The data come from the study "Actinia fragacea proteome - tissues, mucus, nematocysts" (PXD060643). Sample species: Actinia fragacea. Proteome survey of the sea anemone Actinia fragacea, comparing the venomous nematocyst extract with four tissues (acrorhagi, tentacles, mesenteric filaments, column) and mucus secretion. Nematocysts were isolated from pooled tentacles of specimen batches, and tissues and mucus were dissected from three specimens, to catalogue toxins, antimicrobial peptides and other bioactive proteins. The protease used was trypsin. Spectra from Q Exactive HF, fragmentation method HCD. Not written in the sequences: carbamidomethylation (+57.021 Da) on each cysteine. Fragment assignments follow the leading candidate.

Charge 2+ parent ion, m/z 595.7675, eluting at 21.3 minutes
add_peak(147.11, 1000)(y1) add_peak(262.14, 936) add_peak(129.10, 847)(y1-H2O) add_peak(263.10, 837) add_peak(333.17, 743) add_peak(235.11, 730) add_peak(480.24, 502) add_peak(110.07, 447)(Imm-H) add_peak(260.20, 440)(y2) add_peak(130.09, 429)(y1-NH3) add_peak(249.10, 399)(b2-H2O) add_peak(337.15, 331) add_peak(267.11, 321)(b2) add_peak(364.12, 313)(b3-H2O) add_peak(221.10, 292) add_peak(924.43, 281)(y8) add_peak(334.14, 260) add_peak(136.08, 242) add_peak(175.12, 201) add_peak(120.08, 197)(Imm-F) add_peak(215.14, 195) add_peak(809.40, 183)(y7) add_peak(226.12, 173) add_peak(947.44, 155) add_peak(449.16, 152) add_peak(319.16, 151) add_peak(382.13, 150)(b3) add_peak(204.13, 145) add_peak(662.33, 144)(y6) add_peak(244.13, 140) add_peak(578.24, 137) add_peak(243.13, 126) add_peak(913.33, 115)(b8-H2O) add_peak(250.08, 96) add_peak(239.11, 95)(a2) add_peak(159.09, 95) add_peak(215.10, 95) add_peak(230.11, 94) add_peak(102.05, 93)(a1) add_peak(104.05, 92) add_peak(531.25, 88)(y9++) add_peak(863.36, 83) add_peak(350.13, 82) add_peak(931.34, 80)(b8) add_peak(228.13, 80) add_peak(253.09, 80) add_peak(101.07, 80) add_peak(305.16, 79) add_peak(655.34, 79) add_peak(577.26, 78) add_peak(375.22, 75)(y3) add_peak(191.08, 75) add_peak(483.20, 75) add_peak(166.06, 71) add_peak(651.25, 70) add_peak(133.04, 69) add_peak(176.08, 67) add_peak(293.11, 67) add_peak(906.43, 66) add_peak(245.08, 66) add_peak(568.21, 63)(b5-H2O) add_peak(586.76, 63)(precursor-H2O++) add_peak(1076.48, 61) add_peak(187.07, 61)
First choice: EHDFGTEDLK
Est. probability: 0.99
Competing matches: none in contention
Molecular formula: C51H75N13O20
Precursor error: -3.9 ppm
Explained intensity: 41%
Source protein: Adenosine kinase (LOC116298541, A0A6P8IBL1)
Protein positions: 239-248